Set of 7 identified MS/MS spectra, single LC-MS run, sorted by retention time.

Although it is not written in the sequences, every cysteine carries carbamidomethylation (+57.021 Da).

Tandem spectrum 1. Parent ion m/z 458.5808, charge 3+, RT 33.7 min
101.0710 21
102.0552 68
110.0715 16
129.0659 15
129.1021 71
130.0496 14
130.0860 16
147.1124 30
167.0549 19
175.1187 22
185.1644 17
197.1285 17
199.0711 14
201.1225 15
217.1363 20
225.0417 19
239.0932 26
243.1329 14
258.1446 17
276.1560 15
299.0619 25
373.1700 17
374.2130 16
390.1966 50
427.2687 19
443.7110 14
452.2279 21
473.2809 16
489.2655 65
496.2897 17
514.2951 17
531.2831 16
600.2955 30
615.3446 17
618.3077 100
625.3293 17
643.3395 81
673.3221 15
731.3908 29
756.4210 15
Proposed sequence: KIGGASEIEVNEK
P(correct): 0.99
Backbone bonds with an ion: 8 of 12
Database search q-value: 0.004
Order not fixed by the main ion series: K1-A5
Peaks accounted for:
- 618.3077: y5
- 643.3395: b7
- 129.1021: y1-H2O
- 102.0552: immonium E
- 489.2655: y4
- 390.1966: y3
- 147.1124: y1
- 600.2955: y5-H2O
- 731.3908: y6
- 101.0710: internal GA-CO
- 427.2687: b5
- 496.2897: b6-H2O
- 625.3293: b7-H2O
- 373.1700: y3-NH3
- 258.1446: y2-H2O
- 615.3446: a7
- 514.2951: b6
- 130.0860: y1-NH3
- 276.1560: y2
- 756.4210: b8
- 129.0659: internal GA
- 243.1329: internal EI

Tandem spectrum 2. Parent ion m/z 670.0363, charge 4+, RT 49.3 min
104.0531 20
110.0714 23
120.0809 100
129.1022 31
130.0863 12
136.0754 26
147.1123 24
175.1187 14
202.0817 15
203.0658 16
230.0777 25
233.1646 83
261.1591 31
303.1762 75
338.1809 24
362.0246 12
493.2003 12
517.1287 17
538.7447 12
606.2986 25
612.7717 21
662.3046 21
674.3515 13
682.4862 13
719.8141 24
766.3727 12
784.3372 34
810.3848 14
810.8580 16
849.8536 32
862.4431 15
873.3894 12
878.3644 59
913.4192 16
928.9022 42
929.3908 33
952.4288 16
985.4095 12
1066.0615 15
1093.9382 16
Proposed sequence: IFNDSDQTGMEDVSHQTTHDDQR isolated at M+1
P(correct): 0.98
Backbone bonds with an ion: 11 of 22
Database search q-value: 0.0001
Order not fixed by the main ion series: I1-F2, N3-D4, S5-Q7, S14-D21
Peaks accounted for:
- 120.0809: immonium F
- 233.1646: a2
- 303.1762: y2
- 878.3644: y15++
- 928.9022: y16++
- 784.3372: y13++
- 849.8536: y14++
- 261.1591: b2
- 230.0777: internal ND
- 719.8141: y12++
- 110.0714: immonium H
- 662.3046: y11++
- 612.7717: y10++
- 104.0531: immonium M
- 1093.9382: y19++
- 203.0658: internal DS
- 202.0817: internal ND-CO
- 175.1187: y1

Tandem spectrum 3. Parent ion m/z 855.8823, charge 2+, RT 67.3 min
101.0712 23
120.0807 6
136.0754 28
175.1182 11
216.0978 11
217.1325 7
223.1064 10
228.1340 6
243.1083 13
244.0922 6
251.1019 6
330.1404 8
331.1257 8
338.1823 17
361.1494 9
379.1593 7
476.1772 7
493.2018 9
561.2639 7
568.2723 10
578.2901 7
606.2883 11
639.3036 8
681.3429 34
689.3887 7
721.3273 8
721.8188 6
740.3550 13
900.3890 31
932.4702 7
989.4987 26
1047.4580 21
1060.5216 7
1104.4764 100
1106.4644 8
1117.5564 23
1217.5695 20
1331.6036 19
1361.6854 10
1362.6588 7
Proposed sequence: YSQNLGFCTATEYR isolated at M+1
P(correct): 0.99
Backbone bonds with an ion: 11 of 13
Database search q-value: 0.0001
Order not fixed by the main ion series: Y1-S2, T11-E12
Peaks accounted for:
- 1104.4764: y9
- 900.3890: y7
- 136.0754: immonium Y
- 101.0712: immonium Q
- 1047.4580: y8
- 1217.5695: y10
- 1331.6036: y11
- 338.1823: y2
- 243.1083: internal QN
- 740.3550: y6
- 606.2883: b5
- 175.1182: y1
- 216.0978: internal SQ
- 568.2723: y4
- 223.1064: a2
- 493.2018: b4
- 361.1494: b3-H2O
- 721.3273: y12-H2O++
- 330.1404: internal SQN
- 639.3036: y5
- 476.1772: b4-NH3
- 578.2901: a5
- 379.1593: b3
- 721.8188: y12-NH3++
- 251.1019: b2
- 120.0807: immonium F
- 228.1340: internal NL

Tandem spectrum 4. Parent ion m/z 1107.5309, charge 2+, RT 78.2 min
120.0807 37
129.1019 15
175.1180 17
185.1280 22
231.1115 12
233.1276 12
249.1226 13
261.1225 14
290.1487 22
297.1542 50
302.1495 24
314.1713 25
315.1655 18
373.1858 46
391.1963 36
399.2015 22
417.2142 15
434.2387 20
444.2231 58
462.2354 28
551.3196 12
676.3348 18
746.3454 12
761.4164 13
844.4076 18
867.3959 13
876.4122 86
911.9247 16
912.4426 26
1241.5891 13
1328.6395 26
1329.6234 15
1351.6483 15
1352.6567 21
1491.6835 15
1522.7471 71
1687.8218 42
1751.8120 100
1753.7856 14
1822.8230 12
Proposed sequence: AAFTAPYYSETVM[+15.9949]VDEFKK isolated at M+1
P(correct): 0.90
Backbone bonds with an ion: 8 of 18
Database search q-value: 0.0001
Protein match: Amidohydrolase-related domain-containing protein (Mp_7g01790, A0AAF6BV55)
Order not fixed by the main ion series: A1-F3, P6-Y7, E10-V12, M13-D15, E16-K19
Peaks accounted for:
- 1751.8120: y14
- 876.4122: y14++
- 444.2231: b5-H2O
- 373.1858: b4-H2O
- 1687.8218: y14-CH4SO
- 120.0807: immonium F
- 391.1963: b4
- 462.2354: b5
- 1328.6395: y11
- 912.4426: y7
- 290.1487: b3
- 434.2387: a5
- 844.4076: y14-CH4SO++
- 911.9247: y15++
- 1491.6835: y12
- 129.1019: y1-H2O
- 417.2142: internal FTAP
- 261.1225: internal PY
- 867.3959: b8-H2O
- 1241.5891: y10
- 249.1226: internal FT
- 1822.8230: y15
- 551.3196: y4
- 746.3454: y12++
- 231.1115: internal FT-H2O
- 233.1276: internal PY-CO

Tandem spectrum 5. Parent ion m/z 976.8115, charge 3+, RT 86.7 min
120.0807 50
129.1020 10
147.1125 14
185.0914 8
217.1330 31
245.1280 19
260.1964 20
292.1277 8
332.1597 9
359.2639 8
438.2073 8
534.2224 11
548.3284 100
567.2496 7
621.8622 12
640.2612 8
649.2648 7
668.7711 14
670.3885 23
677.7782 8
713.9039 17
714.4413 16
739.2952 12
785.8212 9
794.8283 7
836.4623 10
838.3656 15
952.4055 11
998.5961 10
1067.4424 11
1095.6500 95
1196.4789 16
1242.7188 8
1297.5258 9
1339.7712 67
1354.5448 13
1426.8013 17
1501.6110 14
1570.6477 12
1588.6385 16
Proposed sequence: ATGHAEGDVNDETGFSPFPGNINQLVLK isolated at M+1
P(correct): 0.99
Backbone bonds with an ion: 17 of 27
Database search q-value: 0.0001
Protein match: UTP-monosaccharide-1-phosphate uridylyltransferase (AXG93_1913s1990, A0A176WJ05)
Order not fixed by the main ion series: A1-A5, G7-D8, G20-L25
Peaks accounted for:
- 548.3284: y10++
- 1095.6500: y10
- 1339.7712: y12
- 120.0807: immonium F
- 217.1330: internal PF-CO
- 670.3885: y12++
- 260.1964: y2
- 245.1280: internal PF
- 1426.8013: y13
- 713.9039: y13++
- 1588.6385: b16
- 1196.4789: b12
- 838.3656: b9
- 668.7711: b14-H2O++
- 147.1125: y1
- 1501.6110: b15
- 1354.5448: b14
- 1570.6477: b16-H2O
- 621.8622: y11++
- 739.2952: b8
- 534.2224: b11++
- 1067.4424: b11
- 952.4055: b10
- 998.5961: y9
- 129.1020: y1-H2O
- 1297.5258: b13
- 785.8212: b16-H2O++
- 332.1597: internal FSP
- 185.0914: internal SP
- 359.2639: y3
- 292.1277: internal GFS
- 677.7782: b14++
- 438.2073: b5
- 1242.7188: y11
- 640.2612: b13-H2O++
- 567.2496: b6
- 649.2648: b13++
- 794.8283: b16++

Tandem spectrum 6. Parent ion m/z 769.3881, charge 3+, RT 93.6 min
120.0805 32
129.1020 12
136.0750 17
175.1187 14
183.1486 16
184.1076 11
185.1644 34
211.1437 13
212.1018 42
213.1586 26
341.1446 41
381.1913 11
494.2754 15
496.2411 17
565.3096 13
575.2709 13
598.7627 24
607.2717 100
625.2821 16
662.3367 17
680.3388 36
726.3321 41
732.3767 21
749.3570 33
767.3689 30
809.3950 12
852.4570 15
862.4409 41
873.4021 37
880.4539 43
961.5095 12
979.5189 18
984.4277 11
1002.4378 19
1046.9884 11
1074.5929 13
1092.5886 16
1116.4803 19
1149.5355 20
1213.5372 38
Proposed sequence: VLPPWLADSIPNEFTETM[+15.9949]TK isolated at M+1
P(correct): 0.90
Backbone bonds with an ion: 9 of 19
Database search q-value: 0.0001
Order not fixed by the main ion series: V1-L2, P3-S9, T17-K20
Peaks accounted for:
- 607.2717: y10++
- 212.1018: internal PN
- 726.3321: y6
- 341.1446: internal PNE
- 1213.5372: y10
- 873.4021: y7
- 680.3388: internal PPWLAD
- 185.1644: a2
- 120.0805: immonium F
- 213.1586: b2
- 598.7627: y10-NH3++
- 1149.5355: y10-CH4SO
- 1002.4378: y8
- 1116.4803: y9
- 979.5189: b9
- 662.3367: y6-CH4SO
- 496.2411: y4
- 625.2821: y5
- 183.1486: internal LP-CO
- 494.2754: internal LPPW
- 1074.5929: b10-H2O
- 211.1437: internal LP
- 575.2709: y10-CH4SO++
- 565.3096: internal PPWLA
- 129.1020: y1-H2O
- 961.5095: b9-H2O
- 809.3950: y7-CH4SO
- 381.1913: internal PPW
- 184.1076: internal PN-CO
- 984.4277: y8-H2O
- 1046.9884: y18++

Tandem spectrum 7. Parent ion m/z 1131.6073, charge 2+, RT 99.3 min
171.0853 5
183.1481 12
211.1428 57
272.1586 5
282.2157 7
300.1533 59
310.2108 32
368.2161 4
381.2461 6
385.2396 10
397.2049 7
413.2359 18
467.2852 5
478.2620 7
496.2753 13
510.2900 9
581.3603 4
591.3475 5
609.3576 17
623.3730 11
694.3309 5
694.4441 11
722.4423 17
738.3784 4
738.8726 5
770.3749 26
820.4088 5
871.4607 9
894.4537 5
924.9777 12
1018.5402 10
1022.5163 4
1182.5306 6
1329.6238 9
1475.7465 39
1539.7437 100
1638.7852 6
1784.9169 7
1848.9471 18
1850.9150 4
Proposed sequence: ADLLPLVPLFCQSLLEM[+15.9949]GTK isolated at M+1
P(correct): 0.90
Backbone bonds with an ion: 9 of 19
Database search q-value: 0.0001
Order not fixed by the main ion series: A1-L3, P8-F10, S13-L14, L15-K20
Peaks accounted for:
- 1539.7437: y13
- 300.1533: b3
- 211.1428: internal LP
- 1475.7465: y13-CH4SO
- 310.2108: internal PLV
- 770.3749: y13++
- 1848.9471: y16
- 413.2359: b4
- 722.4423: b7
- 183.1481: internal LP-CO
- 924.9777: y16++
- 694.4441: a7
- 623.3730: b6
- 385.2396: a4
- 510.2900: b5
- 1182.5306: y10
- 894.4537: y8
- 694.3309: y6
- 272.1586: a3
- 738.3784: y13-CH4SO++
- 1022.5163: y9

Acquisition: Species of origin: Marchantia polymorpha. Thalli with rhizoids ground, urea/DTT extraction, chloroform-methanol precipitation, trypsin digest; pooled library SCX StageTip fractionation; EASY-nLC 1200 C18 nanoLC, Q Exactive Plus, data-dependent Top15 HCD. Sample details: run type: fraction series; material: thallus with rhizoids; pooled conditions: Tak-1, Tak-2, Mpfer-1, Mpmri-1; extract: strong cation exchange fractionation; fraction: SCX fraction 7. Enzyme: trypsin. Instrument: Q Exactive Plus, HCD.